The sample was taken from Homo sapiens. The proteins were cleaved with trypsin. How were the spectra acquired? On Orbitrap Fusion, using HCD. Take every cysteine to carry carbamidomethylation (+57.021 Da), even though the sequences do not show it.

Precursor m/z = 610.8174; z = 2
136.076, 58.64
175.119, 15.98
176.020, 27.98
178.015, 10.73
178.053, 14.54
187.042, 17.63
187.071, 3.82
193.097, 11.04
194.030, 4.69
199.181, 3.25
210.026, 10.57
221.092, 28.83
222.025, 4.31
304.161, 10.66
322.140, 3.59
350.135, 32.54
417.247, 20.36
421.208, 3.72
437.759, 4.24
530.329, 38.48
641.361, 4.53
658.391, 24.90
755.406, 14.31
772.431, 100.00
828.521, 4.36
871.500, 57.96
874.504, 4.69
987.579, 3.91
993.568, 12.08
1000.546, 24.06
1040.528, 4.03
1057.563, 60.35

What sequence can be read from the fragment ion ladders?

The precursor has m/z 610.8174 and charge 2+, which gives a neutral mass of 1219.620 Da.

y ions in order from the C-terminus, measured from water plus a proton (19.018):
y1 175.119: +156.101 = R
y2 304.161: +129.042 = E
y3 417.247: +113.086 = L/I
y4 530.329: +113.082 = L/I
y5 658.391: +128.062 = Q
y6 772.431: +114.040 = N
y7 871.500: +99.069 = V
y8 1000.546: +129.046 = E
y9 1057.563: +57.017 = G
Going from the last y ion to the whole peptide (MH+): 163.06 = Y

b series read N-terminus first; origin at a proton (1.007):
b2 221.092: +220.085 = a gap, perhaps G + Y
b3 350.135: +129.043 = E

The matched peptide is YGEVNQLLER, calculated mass 1219.620 Da. These steps cannot tell L from I.

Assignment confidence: high, 99%
Assigned peaks: 175.12: y1, 304.16: y2, 417.25: y3, 530.33: y4, 658.39: y5, 772.43: y6, 871.50: y7, 1000.55: y8, 1057.56: y9, 221.09: b2, 350.14: b3, 641.36: y5-NH3, 755.41: y6-NH3, 1040.53: y9-NH3, 193.10: a2, 322.14: a3, 187.07: int GE, 136.08: imm(Y)